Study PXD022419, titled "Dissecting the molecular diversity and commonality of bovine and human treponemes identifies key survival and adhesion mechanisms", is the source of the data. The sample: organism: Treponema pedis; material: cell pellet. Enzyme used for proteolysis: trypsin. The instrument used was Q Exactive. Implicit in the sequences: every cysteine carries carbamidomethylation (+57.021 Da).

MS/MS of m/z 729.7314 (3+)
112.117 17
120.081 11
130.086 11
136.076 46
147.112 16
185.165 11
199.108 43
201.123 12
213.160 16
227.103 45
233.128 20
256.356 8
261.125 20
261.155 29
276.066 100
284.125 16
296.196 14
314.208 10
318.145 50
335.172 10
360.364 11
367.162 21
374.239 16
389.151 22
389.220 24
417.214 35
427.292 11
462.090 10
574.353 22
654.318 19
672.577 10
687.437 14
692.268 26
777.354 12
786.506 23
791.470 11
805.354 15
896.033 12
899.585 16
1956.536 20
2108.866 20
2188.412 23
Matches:
1) CDIPYGVPEGTVLVLTVLNK | confident, 99%
PTMs: only the fixed ones | Chemical formula: C99H163N23O30S | Theoretical neutral mass: 2186.1657 Da | Mass error: +3.1 ppm | Explained intensity: 53% | Bonds covered: 10 of 19 | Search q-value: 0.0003 | Protein: PASTA domain containing protein (TPE_2737, S6A9A0) | Order not shown by the fragments: C1-D2, P4-V7, P8-V12, T16-V17
Peak identities: 130.086 (y1-NH3), 136.076 (imm Y), 147.112 (y1), 261.155 (y2), 276.066 (b2), 284.125 (int PEG), 296.196 (int TVL-H2O), 314.208 (int TVL), 318.145 (int PYG), 374.239 (y3), 389.151 (b3), 417.214 (int PYGV), 427.292 (int LVLT), 574.353 (y5), 687.437 (y6), 777.354 (a7), 786.506 (y7), 805.354 (b7), 899.585 (y8)